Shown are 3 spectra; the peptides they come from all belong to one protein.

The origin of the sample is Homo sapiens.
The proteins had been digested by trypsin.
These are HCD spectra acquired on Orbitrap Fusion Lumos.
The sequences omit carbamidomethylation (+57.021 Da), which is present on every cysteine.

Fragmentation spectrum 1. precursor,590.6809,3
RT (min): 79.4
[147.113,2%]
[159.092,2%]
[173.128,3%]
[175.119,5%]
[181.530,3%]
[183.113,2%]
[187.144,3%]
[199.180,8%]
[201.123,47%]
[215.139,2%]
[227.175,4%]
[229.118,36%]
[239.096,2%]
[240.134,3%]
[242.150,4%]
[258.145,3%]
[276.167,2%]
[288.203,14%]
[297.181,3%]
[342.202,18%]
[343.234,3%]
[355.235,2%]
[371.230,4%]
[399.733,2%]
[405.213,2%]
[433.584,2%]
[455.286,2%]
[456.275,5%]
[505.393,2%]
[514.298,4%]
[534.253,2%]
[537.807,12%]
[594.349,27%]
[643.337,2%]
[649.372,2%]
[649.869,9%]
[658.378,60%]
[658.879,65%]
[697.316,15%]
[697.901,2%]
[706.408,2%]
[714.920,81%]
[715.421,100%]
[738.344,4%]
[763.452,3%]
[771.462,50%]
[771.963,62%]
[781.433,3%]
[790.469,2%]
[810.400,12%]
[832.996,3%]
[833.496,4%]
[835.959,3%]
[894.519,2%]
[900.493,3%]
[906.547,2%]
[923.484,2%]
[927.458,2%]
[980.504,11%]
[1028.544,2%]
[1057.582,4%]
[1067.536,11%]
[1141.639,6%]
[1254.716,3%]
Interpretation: DLLLQLYLQRPELR
Confidence: near certain
Peak annotations:
175.119,y1
199.180,int LL-CO
201.123,a2
227.175,int LL
229.118,b2
242.150,int LQ
288.203,y2
342.202,b3
355.235,int LLQ
399.733,y6²⁺
405.213,int QLY
455.286,b4
456.275,y7²⁺
514.298,y4
537.807,y8²⁺
594.349,y9²⁺
649.372,y10-H2O²⁺
649.869,y10-NH3²⁺
658.378,y10²⁺
658.879,y10²⁺ isotope
706.408,y11-NH3²⁺
714.920,y11²⁺
715.421,y11²⁺ isotope
771.462,y12²⁺
771.963,y12²⁺ isotope
781.433,y6-NH3
894.519,y7-NH3
1057.582,y8-NH3

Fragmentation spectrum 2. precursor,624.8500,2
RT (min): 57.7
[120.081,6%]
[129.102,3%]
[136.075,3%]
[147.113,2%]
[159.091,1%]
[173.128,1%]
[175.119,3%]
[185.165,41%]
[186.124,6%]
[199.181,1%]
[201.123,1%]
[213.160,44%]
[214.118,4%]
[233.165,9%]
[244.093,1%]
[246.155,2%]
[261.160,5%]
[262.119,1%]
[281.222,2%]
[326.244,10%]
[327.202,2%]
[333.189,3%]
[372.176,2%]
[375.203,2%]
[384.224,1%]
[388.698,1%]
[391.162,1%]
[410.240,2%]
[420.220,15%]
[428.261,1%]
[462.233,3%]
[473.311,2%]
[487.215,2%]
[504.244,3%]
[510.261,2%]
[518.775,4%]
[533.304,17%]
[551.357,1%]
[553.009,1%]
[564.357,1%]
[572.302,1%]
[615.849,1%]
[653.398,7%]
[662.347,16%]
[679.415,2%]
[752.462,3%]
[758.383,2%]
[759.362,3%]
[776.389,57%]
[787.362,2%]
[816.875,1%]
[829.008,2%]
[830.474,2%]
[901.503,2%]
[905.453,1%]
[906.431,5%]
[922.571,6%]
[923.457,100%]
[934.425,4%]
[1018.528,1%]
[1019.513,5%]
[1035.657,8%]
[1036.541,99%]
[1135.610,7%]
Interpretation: LVIFNELSSAR
Confidence: near certain
Peak annotations:
120.081,F immonium
173.128,int LS-CO
175.119,y1
185.165,a2
201.123,int LS
213.160,b2
233.165,int IF-CO
244.093,int NE
246.155,y2
261.160,int IF
262.119,int FN
326.244,b3
333.189,y3
375.203,int IFN
388.698,y7²⁺
391.162,int FNE
420.220,y4
462.233,y8²⁺
473.311,b4
504.244,int IFNE
510.261,y9-NH3²⁺
518.775,y9²⁺
533.304,y5
615.849,prec-H2O²⁺
662.347,y6
758.383,y7-H2O
759.362,y7-NH3
776.389,y7
905.453,y8-H2O
906.431,y8-NH3
923.457,y8
1018.528,y9-H2O
1019.513,y9-NH3
1036.541,y9
1135.610,y10
Looks chimeric with: NVLGLVPQALPK, charge 2, m/z 624.89; its peaks: y1 147.113, b2 214.118, b3 327.202, b4 384.224, y6 653.398, y7 752.462, y9 922.571, y10 1035.657

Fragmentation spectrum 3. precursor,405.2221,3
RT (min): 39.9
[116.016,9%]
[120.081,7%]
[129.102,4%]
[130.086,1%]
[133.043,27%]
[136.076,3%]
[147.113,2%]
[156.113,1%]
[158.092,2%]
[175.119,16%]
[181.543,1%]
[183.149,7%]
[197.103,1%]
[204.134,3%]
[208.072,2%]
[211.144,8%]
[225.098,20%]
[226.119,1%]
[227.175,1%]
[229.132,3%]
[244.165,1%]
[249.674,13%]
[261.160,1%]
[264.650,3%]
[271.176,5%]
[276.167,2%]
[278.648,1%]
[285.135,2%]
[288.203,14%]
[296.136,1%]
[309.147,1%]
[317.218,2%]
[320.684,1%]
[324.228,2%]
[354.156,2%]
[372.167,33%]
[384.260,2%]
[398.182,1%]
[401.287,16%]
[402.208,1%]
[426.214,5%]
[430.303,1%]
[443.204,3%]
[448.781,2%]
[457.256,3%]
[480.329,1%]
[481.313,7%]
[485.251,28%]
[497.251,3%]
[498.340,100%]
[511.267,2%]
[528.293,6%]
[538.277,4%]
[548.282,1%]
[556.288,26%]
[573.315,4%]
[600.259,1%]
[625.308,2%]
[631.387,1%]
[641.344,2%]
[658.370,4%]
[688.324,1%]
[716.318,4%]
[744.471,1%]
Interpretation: SHFLACPLLR
Confidence: near certain
Peak annotations:
120.081,F immonium
133.043,C(cam) immonium
158.092,y1-NH3
175.119,y1
183.149,int PL-CO
197.103,a2
211.144,int PL
225.098,b2
227.175,int LL
249.674,y4²⁺
261.160,int FL
271.176,y2-NH3
278.648,b5²⁺
285.135,int HF
288.203,y2
324.228,int PLL
354.156,b3-H2O
372.167,b3
384.260,y3-NH3
398.182,b7-H2O²⁺
401.287,y3
457.256,a4
480.329,y4-H2O
481.313,y4-NH3
485.251,b4
498.340,y4
511.267,b9-H2O²⁺
528.293,a5
538.277,b5-H2O
556.288,b5
641.344,y5-NH3
658.370,y5
688.324,a6
716.318,b6

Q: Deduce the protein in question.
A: Integrator complex subunit 1 (INTS1, Q8N201).